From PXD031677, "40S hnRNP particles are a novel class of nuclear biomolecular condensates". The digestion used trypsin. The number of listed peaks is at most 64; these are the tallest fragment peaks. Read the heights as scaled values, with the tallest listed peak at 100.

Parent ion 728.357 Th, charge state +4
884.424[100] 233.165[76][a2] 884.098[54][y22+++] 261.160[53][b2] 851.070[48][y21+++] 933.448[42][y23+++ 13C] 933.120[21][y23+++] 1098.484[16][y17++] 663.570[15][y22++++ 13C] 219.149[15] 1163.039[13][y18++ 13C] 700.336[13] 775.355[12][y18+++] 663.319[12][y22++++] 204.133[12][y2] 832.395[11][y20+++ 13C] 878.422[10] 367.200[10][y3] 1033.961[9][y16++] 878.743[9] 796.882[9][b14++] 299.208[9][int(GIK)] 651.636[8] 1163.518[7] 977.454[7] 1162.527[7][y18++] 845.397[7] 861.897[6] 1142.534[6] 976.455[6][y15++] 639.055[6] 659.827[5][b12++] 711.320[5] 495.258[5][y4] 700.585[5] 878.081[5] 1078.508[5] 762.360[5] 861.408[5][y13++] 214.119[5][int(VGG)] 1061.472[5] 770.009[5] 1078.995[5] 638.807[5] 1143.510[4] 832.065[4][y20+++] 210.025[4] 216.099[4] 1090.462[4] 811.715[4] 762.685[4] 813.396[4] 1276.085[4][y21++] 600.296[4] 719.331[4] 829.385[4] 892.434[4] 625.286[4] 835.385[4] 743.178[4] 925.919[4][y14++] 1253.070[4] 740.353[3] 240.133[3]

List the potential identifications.
IFVGGIKEDTEEHHLRDYFEQYGK
Probability correct: 99%